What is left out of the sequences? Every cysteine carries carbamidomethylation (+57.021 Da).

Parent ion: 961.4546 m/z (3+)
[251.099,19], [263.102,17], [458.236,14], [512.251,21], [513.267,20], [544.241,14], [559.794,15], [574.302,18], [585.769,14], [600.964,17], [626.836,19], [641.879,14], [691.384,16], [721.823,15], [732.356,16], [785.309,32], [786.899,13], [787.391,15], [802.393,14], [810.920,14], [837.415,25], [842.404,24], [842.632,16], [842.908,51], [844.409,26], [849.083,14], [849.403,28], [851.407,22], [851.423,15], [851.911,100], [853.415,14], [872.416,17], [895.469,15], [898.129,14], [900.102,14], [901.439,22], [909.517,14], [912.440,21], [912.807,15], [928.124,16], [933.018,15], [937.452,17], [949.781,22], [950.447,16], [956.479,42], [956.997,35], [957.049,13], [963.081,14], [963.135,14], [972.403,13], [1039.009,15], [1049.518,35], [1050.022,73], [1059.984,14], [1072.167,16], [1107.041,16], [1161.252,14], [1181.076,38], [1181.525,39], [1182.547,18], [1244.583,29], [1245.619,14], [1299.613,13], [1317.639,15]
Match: EHSLIKPYQGVGSSSMPLWDFQGSTM (prob. 0.60)
Peaks accounted for: 1050.022 b19^2 iso1 | 842.908 b16-NH3^2 | 956.479 b18^2 | 1181.525 y10 | 1049.518 b19^2 | 785.309 y7 | 1244.583 b22^2 | 842.404 b16-H2O^2 | 512.251 internal-PLWD | 626.836 b11^2 | 1107.041 b20^2 | 691.384 b6-NH3 | 851.423 b16^2 | 1299.613 y24-H2O^2

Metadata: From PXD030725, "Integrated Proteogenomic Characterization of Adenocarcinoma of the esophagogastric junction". Taxon: Homo sapiens. Experimental condition: material: esophagogastric junction tissue. For digestion, trypsin was used. The peptides were measured on autoflex.